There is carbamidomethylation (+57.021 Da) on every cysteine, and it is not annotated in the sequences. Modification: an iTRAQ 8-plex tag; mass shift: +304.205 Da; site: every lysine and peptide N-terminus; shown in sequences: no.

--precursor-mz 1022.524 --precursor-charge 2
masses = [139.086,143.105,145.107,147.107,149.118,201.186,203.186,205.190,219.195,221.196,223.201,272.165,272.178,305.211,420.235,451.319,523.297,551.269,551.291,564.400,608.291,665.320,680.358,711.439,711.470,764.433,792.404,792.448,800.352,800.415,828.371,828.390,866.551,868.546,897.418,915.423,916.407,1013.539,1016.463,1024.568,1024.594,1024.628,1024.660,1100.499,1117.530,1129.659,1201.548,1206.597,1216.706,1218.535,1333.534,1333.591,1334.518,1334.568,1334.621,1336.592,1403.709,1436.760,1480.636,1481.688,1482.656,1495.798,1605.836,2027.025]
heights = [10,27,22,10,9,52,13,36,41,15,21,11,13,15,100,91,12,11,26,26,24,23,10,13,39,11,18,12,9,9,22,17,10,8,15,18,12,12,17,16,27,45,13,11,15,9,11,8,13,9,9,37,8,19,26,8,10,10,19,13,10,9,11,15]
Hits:
* DMGGYSTTTDFIK | 99%
Modified residues: only the fixed ones
Elemental formula: C76[13C]14H142N20[15N]2O29S
Explained intensity: 41%
Bond coverage: 11 of 12
Source protein: Isocitrate dehydrogenase [NAD] subunit, mitochondrial (IDH3B, A0ABI7Z059)
Residues whose order the peaks leave open: T9-D10
Peak assignments: tag ion = 305.211, b1 = 420.235, y1 = 451.319, b2 = 551.291, y2 = 564.400, b3 = 608.291, b4 = 665.320, y3 = 711.470, b5 = 828.390, b6-H2O = 897.418, b6 = 915.423, precursor-H2O^2 = 1013.539, b7 = 1016.463, b8 = 1117.530, y7 = 1129.659, b10 = 1333.591, y10 = 1436.760, b11 = 1480.636

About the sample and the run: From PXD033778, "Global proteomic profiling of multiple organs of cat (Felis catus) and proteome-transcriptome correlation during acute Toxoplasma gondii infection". Sample source (organism): Felis catus. Recorded for this sample: time: 7 days post-infection. Digestion: trypsin. The spectra were recorded on TripleTOF 5600.